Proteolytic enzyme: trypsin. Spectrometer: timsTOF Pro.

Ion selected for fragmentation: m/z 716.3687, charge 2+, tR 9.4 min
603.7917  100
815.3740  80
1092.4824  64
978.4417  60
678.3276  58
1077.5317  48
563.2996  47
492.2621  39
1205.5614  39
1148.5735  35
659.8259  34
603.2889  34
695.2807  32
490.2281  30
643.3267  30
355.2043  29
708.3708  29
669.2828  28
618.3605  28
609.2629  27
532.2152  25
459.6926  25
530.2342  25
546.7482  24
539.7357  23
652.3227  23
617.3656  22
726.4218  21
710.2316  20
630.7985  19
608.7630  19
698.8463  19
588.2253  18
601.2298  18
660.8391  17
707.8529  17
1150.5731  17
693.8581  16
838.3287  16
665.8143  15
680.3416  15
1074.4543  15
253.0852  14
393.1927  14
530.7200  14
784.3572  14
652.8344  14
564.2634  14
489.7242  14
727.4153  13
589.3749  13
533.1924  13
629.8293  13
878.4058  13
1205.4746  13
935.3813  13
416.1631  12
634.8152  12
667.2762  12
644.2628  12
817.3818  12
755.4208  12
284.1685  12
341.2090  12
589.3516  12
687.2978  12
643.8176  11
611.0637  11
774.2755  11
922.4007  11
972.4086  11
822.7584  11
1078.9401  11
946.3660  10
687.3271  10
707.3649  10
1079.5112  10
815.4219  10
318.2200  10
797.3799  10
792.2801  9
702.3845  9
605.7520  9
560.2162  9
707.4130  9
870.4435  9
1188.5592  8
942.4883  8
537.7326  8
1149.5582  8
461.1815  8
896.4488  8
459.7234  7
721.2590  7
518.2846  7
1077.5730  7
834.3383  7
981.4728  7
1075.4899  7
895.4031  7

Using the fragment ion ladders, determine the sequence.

The precursor appears at m/z 716.3687 with charge 2+; its neutral mass is 1430.723 Da.

With water plus a proton (19.018) as the starting point, the y ladder from the C-terminus reads:
y2 284.1685: +265.1507 = maybe H + K; order not shown
y3 355.2043: +71.0358 = A
y4 492.2621: +137.0578 = H
y5 563.2996: +71.0375 = A
y6 678.3276: +115.0280 = D
y7 815.3740: +137.0464 = H
y8 978.4417: +163.0677 = Y
y9 1092.4824: +114.0407 = N
y10 1205.5614: +113.0790 = L/I
Last y ion to MH+: 226.17 = maybe L/I + L/I

b ions read from the N-terminal end; the starting point is a proton (1.007):
b? 617.3656: +616.3583 = a stretch that the mass alone does not identify
b? 1077.5317: +460.1661 = a stretch that the mass alone does not identify
b? 1148.5735: +71.0418 = A
Delta (MH+ - H2O - last b): 265.15 = maybe H + K; order not shown

Together the steps give [226.17]LNYHDAHA[265.1507], with each open stretch written as its mass. Each L may be isoleucine.

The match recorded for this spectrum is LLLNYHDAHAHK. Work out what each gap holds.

LL weighs 226.168, for the gap of 226.17.
HK weighs 265.154, for the gap of 265.1507.
Whole peptide: calculated 1430.742 Da, measured 1430.723.

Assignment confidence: confident
Annotation: {"284.1685": "y2", "355.2043": "y3", "492.2621": "y4", "563.2996": "y5", "678.3276": "y6", "815.3740": "y7", "978.4417": "y8", "489.7242": "y8^2", "1092.4824": "y9", "546.7482": "y9^2", "1205.5614": "y10", "603.2889": "y10^2", "659.8259": "y11^2", "617.3656": "b5", "1077.5317": "b9", "1148.5735": "b10", "643.3267": "b11^2", "797.3799": "y7-H2O", "537.7326": "y9-H2O^2", "1188.5592": "y10-NH3", "634.8152": "b11-NH3^2", "707.3649": "precursor-H2O^2", "707.8529": "precursor-NH3^2", "461.1815": "int HDAH"}